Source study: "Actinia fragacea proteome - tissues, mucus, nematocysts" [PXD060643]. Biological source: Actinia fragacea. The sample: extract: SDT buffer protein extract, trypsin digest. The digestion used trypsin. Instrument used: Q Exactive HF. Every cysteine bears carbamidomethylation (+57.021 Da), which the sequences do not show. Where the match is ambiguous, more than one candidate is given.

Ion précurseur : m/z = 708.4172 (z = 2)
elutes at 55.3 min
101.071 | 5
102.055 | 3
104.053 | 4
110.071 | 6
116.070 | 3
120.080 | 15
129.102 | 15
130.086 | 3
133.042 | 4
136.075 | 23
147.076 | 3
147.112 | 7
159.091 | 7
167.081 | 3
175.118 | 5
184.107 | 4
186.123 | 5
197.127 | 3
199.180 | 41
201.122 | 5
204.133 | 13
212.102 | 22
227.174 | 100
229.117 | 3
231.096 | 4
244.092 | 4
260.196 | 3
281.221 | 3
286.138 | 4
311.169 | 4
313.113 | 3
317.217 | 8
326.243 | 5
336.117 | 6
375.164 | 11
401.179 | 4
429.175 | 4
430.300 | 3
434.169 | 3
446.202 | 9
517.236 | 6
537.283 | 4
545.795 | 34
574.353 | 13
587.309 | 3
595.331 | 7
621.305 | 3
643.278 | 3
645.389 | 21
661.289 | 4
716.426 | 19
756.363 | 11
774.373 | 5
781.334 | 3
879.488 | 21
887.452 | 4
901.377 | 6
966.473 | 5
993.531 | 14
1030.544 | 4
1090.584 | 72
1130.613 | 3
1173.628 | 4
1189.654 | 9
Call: ILVPNYAAGSIIGK (almost certain, 99%)
Monoisotopic mass: 1414.8184 Da | Precursor error: +1.0 ppm | Bond coverage: 11 of 13 | Protein: RNA-binding protein Nova-1-like isoform X1 (LOC116301726, A0A6P8IIV0) | Order not shown by the fragments: G9-S10
Ions assigned:
227.174	b2
1090.584	y11
199.180	a2
545.795	y11²⁺
136.075	immonium Y
212.102	PN internal
879.488	y9
645.389	y7
716.426	y8
129.102	y1-H2O
993.531	y10
204.133	y2
574.353	y6
375.164	PNY internal
1189.654	y12
446.202	PNYA internal
317.217	y3
595.331	y12²⁺
147.112	y1
517.236	PNYAA internal
186.123	y2-H2O
326.243	b3
201.122	SI internal
184.107	PN-CO internal
537.283	y11-NH3²⁺
311.169	VPN internal
130.086	y1-NH3
430.300	y4
197.127	VP internal